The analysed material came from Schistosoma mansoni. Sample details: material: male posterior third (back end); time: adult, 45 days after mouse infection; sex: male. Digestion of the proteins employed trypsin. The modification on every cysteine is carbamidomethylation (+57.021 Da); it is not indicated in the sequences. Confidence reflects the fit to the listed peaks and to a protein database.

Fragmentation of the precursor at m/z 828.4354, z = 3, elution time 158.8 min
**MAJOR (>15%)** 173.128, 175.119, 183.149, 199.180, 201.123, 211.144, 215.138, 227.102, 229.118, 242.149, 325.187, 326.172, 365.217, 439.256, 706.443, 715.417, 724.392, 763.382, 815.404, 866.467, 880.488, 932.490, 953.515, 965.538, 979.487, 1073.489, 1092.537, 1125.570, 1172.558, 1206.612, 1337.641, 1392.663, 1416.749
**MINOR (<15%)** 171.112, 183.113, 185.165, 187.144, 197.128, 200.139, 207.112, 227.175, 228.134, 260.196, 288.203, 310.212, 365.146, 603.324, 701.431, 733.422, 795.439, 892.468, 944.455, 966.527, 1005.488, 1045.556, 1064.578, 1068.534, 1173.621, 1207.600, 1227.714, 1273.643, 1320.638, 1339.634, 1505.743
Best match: GLVPIVEPEVLPDGDHDLLTAQR [90%]
Intensity explained: 17% | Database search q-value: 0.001 | From protein: Fructose-bisphosphate aldolase (P53442) | Location: 182-204 | Observed mass: 2482.284 Da | Residues the ladder does not order: G1-L2, V3-L11, P12-D13, H16-D17, L18-Q22
Labelled peaks:
mz,ion
1337.641,y12
175.119,y1
953.515,y8
1125.570,y10
171.112,b2
701.431,y6
944.455,y17-NH3(2+)
1068.534,y9